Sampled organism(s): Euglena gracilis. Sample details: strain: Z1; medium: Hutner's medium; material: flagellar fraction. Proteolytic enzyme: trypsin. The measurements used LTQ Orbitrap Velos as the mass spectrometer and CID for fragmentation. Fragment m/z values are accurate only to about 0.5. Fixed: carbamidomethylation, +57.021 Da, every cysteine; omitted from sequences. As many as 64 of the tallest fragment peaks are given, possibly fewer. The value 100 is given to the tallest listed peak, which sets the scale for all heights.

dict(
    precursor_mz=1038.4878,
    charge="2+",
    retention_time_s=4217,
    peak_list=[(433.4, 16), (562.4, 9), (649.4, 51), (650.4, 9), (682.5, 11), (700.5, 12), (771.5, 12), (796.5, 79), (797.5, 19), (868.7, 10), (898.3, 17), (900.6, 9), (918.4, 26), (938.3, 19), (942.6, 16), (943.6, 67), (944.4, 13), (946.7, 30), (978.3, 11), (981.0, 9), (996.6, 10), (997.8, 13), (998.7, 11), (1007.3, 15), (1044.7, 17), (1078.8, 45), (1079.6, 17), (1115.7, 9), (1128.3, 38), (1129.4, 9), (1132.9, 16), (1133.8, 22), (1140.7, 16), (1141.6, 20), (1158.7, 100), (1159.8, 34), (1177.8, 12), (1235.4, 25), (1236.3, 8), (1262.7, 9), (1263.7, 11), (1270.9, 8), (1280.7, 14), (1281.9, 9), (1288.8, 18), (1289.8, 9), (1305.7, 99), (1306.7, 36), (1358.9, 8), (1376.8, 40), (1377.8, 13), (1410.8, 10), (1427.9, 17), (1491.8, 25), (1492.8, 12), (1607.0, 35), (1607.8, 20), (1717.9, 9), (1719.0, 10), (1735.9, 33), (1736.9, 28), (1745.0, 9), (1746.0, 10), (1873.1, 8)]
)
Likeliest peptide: AIGVEDDAFNTFFSETGAGK
Chance of being right: 99%
PTMs: none; Chemical formula: C92H134N22O33; Theoretical neutral mass: 2074.9484 Da; Precursor mass error: +6.1 ppm; Explained intensity: 71%; Bonds covered: 15 of 19; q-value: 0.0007; Residues the ladder does not order: A1-I2, G3-V4, G17-A18, G19-K20
What each peak is: 433.4 [y5], 562.4 [y6], 649.4 [y7], 796.5 [y8], 943.6 [y9], 1044.7 [y10], 1158.7 [y11], 1305.7 [y12], 1376.8 [y13], 1491.8 [y14], 1607.0 [y15], 1735.9 [y16], 868.7 [y16++], 946.7 [y18++], 700.5 [b7], 771.5 [b8], 1133.8 [b11], 1280.7 [b12], 1427.9 [b13], 1745.0 [b16], 1873.1 [b18], 1141.6 [y11-NH3], 682.5 [b7-H2O], 900.6 [b9-H2O], 1115.7 [b11-H2O], 1262.7 [b12-H2O], 1263.7 [b12-NH3], 1410.8 [b13-NH3], 650.4 [y7 13C], 797.5 [y8 13C], 944.4 [y9 13C], 1159.8 [y11 13C], 1281.9 [b12 13C], 1306.7 [y12 13C], 1377.8 [y13 13C], 1492.8 [y14 13C], 1607.8 [y15 13C], 1736.9 [y16 13C], 1746.0 [b16 13C]